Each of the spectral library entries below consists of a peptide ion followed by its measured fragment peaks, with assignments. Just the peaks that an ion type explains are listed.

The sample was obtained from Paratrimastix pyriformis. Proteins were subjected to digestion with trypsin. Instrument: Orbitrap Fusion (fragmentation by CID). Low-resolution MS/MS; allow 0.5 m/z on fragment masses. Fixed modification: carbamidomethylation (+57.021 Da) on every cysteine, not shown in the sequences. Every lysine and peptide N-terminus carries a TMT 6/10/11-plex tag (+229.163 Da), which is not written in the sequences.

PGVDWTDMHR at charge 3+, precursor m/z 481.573
159.08|18[Imm-W] 175.16|7[y(1)] 222.18|8[y(3)++]
279.70|8[y(4)++] 312.24|11[y(2)] 330.31|21[y(5)++]
384.24|39[b(2)] 392.84|7[b(5)++] 423.33|79[y(6)++]
443.38|33[b(6)++] 455.30|22[a(3)] 475.65|43[prec-H2O+++]
558.22|68[y(4)] 559.25|11[y(4) isotope] 598.28|100[b(4)]
599.32|18[b(4) isotope] 634.90|10[b(9)++] 641.23|3[y(5)-H2O]
659.27|48[y(5)] 660.31|10[y(5) isotope] 756.41|11[a(5)]
784.37|20[b(5)] 785.54|6[b(5) isotope] 885.42|3[b(6)]
1000.53|5[b(7)]
Conf.: 0.99